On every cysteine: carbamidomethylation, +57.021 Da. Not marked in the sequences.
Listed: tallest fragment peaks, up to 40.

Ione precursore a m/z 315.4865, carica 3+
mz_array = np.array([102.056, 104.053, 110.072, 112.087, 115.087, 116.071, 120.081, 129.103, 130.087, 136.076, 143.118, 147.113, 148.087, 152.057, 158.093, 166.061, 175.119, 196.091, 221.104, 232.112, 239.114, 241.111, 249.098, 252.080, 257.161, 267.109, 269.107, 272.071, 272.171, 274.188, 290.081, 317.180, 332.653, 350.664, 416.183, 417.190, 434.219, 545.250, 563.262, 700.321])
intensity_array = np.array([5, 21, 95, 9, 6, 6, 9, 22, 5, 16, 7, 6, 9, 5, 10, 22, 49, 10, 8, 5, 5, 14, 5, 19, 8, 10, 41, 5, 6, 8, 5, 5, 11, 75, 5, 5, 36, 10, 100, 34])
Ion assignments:
* 175.119 = y1 +R
* 274.188 = y2 +V
* 434.219 = y3 +C
* 563.262 = y4 +E
* 700.321 = y5 +H
* 350.664 = y5^2
* 416.183 = y6^2 +M
* 158.093 = y1-NH3
* 257.161 = y2-NH3
* 417.190 = y3-NH3
* 545.250 = y4-H2O
* 239.114 = int. HE-CO
* 241.111 = int. MH-CO
* 249.098 = int. HE-H2O
* 267.109 = int. HE
* 269.107 = int. MH
* 272.071 = int. EC-H2O
* 290.081 = int. EC
* 102.056 = immonium E
* 104.053 = immonium M
* 110.072 = immonium H
* 112.087 = immonium R-NH3
Peptide call: IMHECVR (near certain, 99%)
Mods: only the fixed ones
Molecular formula: C38H65N13O11S2
Calculated mass: 943.4368 Da
Intensity explained: 76%
Cleavages seen: 6 of 6
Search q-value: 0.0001
Precursor neutral mass: 943.438 Da

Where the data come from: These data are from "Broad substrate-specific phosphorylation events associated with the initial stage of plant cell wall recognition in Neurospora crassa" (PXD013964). The sample was taken from Neurospora crassa. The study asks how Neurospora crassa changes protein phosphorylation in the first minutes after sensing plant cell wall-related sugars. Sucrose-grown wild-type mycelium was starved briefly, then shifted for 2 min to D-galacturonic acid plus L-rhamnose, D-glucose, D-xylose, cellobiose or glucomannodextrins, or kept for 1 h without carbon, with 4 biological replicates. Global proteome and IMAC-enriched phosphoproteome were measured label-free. Sample details: strain: FGSC 2489; genotype: wild type; medium: Vogel's salts, pre-grown on 2% sucrose; treatment: D-galacturonic acid + L-rhamnose; dose: 1 mM each; time: 2 minute. Proteins were proteolysed with trypsin. Acquired on Q Exactive.